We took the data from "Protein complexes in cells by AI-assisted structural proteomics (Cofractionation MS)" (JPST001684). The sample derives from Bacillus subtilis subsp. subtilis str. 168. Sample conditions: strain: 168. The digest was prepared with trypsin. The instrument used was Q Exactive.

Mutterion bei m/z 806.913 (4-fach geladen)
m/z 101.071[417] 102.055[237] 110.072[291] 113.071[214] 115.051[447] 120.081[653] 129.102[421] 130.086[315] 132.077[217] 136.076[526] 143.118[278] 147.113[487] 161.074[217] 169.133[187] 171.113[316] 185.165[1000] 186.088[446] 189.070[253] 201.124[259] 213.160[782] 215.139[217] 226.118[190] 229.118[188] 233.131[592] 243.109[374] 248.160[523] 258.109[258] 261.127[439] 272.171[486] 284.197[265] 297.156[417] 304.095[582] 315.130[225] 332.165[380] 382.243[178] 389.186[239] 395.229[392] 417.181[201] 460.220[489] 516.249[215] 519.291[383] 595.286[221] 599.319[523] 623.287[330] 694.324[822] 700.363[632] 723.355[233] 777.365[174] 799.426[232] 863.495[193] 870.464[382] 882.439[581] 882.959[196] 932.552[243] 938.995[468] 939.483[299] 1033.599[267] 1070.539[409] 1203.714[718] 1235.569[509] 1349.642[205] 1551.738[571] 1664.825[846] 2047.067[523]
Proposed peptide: M[+15.9949]IAQYAIGGQEGLLVLGTDHAAEAVTGFFTK, 0.99
Calculated monoisotopic mass: 3223.6224 Da
Intensity explained: 72%
Bonds covered: 19 of 30
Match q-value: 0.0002
From protein: NH(3)-dependent NAD(+) synthetase (nadE, P08164)
Protein positions: 141-171
Protein's organism: Bacillus subtilis
Measured neutral mass: 3223.623 Da
Order taken from the database: M1-I2, I7-E11, G17-A21, A22-E23, G27-F28
Peak identities:
mz,ion
101.071,imm(Q)
102.055,imm(E)
110.072,imm(H)
115.051,internal GG
120.081,imm(F)
129.102,y1-H2O+
130.086,y1-NH3+
136.076,imm(Y)
143.118,internal IG-CO
147.113,y1+
171.113,internal IG
185.165,internal LV-CO
186.088,internal GQ
201.124,internal VT
213.160,internal LV
233.131,a2+
243.109,internal GGQ
248.160,y2+
258.109,internal QE
261.127,b2+
284.197,internal GLL
315.130,internal GQE
332.165,b3+
395.229,y3+
460.220,b4+
595.286,a5+
599.319,y5+
623.287,b5+
694.324,b6+
700.363,y6+
799.426,y7+
870.464,y8+
882.439,y17++
938.995,y18++
1070.539,y10+
1235.569,b12+
1551.738,y15+
1664.825,y16+
2047.067,y20+